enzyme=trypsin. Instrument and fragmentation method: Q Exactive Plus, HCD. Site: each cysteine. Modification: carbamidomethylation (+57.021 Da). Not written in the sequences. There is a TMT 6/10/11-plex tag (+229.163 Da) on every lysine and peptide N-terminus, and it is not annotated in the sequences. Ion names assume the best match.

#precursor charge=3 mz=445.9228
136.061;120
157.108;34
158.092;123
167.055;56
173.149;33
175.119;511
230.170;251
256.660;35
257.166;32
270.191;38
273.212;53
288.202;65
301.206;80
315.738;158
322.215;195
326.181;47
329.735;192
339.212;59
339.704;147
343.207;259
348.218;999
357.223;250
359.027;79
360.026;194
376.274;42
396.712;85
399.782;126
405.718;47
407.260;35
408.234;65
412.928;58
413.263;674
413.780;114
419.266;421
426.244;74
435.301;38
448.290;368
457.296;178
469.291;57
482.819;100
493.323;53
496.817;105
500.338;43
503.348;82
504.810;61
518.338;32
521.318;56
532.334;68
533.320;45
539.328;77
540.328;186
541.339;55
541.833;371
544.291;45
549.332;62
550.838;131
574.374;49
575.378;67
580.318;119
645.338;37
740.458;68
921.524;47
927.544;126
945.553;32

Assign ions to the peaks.
y_1 (175.119), y_3 (343.207), b_1 (301.206), b_2 2+ (329.735), b_4 2+ (413.780), y_1-H2O (157.108), y_1-NH3 (158.092), y_3-NH3 (326.181), y_6-H3PO4 (580.318), y_7-H3PO4 2+ (469.291), b_5-H3PO4 2+ (448.290), b_6-H3PO4 2+ (496.817), b_7-H3PO4 2+ (532.334), a_1 (273.212), precursor-H3PO4 3+ (413.263), whole tag (230.170)

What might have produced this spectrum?
AKPAS[+79.9663]PAR
Confidence: firm, 99%
Close rivals: none

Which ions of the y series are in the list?
y1 and y3.